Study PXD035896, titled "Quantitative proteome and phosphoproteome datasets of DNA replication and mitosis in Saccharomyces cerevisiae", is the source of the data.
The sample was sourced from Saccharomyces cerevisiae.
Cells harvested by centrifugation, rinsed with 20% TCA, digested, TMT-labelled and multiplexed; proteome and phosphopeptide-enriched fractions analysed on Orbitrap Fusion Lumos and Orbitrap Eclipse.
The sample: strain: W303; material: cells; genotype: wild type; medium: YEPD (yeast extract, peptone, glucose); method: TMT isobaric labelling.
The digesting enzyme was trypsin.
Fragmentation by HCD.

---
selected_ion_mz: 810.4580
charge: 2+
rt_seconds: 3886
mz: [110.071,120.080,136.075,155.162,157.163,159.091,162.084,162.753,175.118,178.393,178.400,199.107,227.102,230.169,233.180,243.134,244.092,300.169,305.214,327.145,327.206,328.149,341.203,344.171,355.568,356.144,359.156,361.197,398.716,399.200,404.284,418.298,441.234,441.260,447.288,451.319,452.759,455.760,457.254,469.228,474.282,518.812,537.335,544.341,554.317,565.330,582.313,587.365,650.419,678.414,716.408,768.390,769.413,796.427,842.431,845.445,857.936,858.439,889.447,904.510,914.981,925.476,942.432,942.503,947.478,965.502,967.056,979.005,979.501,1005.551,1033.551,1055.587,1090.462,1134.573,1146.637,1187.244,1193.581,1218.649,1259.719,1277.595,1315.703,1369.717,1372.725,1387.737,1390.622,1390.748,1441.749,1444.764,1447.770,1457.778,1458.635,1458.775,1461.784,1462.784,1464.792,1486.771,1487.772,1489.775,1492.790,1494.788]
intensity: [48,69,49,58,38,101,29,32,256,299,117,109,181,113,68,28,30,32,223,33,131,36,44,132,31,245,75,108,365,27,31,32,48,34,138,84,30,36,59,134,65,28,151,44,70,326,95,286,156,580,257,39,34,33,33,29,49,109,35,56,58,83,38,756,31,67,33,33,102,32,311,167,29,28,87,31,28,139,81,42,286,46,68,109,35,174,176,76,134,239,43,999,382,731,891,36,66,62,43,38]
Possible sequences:
1) [TMTpro]-PYLPEEILWR | very high
Mods: a TMTpro tag on the N-terminus
Elemental formula: C72[13C]7H119N15[15N]2O19
Bonds covered: 9 of 9
Observed mass: 1618.901 Da
Order taken from the database: none
Annotation: 136.075 Imm-Y, 159.091 Imm-W, 175.118 y1, 305.214 whole tag, 344.171 y2-NH3, 356.144 internal PEE, 361.197 y2, 457.254 y3-NH3, 469.228 internal LPEE, 474.282 y3, 537.335 a2, 565.330 b2, 582.313 internal PEEIL, 587.365 y4, 650.419 a3, 678.414 b3, 716.408 y5, 768.390 internal PEEILW, 845.445 y6, 904.510 b5, 925.476 y7-NH3, 942.503 y7, 1005.551 a6, 1033.551 b6, 1055.587 y8, 1146.637 b7, 1218.649 y9, 1259.719 b8